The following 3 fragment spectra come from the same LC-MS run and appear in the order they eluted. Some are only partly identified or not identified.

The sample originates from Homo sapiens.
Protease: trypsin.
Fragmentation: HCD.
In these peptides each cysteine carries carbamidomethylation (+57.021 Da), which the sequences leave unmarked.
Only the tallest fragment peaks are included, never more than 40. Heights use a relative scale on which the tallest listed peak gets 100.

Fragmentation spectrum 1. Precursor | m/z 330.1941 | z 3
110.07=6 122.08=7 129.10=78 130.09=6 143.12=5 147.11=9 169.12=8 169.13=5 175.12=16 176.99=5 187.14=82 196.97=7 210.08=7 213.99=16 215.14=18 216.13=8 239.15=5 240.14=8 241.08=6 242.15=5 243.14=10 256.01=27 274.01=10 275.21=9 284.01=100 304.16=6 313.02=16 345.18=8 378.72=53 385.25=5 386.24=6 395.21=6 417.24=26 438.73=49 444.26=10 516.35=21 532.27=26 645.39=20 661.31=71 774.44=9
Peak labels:
y1+ +K: 147.11
y2+ +K: 275.21
y4+ +LQ: 516.35
y5+ +E: 645.39
y6+ +E: 774.44
y7++ +I: 444.26
b2+ +TI: 215.14
y1-H2O+: 129.10
y1-NH3+: 130.09
y3-NH3+: 386.24
y6-H2O++: 378.72
a2+: 187.14
Likeliest peptide: TIEELQKK
Confidence: 99%
Calculated mass: 987.5601 Da
Matched intensity: 40%
Source protein: Keratin, type I cuticular Ha5 (KRT35, Q92764)

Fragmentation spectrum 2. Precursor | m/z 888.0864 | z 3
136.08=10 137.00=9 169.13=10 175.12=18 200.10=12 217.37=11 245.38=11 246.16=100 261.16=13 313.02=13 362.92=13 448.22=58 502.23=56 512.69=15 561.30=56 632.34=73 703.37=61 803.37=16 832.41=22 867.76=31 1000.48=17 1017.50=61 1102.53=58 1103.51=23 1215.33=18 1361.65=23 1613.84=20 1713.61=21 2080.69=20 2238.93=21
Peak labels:
y1+ +R: 175.12
y2+ +A: 246.16
y4+ +SD: 448.22
y5+ +L: 561.30
y6+ +A: 632.34
y7+ +A: 703.37
y8+ +E: 832.41
y10+ +QG: 1017.50
b9++: 502.23
y10-NH3+: 1000.48
int AQ: 200.10
Likeliest peptide: CQN(+0.98)SKLEAAVAQSEQQGEAALSDAR
Confidence: 45%
Competing matches: CQ(+0.98)NSKLEAAVAQSEQQGEAALSDAR [45%]

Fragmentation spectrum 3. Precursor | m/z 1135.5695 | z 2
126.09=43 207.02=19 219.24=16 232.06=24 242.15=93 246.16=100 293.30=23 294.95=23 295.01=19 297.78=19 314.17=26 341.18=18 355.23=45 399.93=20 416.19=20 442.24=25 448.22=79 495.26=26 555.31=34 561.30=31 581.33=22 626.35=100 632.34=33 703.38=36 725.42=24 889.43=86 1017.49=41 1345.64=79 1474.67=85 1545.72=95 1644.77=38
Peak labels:
y2+ +AR: 246.16
y4+ +SD: 448.22
y5+ +L: 561.30
y6+ +A: 632.34
y7+ +A: 703.38
y9+ +GE: 889.43
y10+ +Q: 1017.49
y13+ +AEQ: 1345.64
y14+ +E: 1474.67
y15+ +A: 1545.72
y16+ +V: 1644.77
b2+ +(+42.01)-AK: 242.15
b3+ +L: 355.23
b5+ +EA: 555.31
b6+ +A: 626.35
b7+ +V: 725.42
int LEA: 314.17
Likeliest peptide: (+42.01)-AKLEAAVAEAEQQGEAALSDAR
Confidence: 98%
Calculated mass: 2269.1186 Da
Matched intensity: 76%
Source protein: Keratin, type II cuticular Hb5 (KRT85, P78386)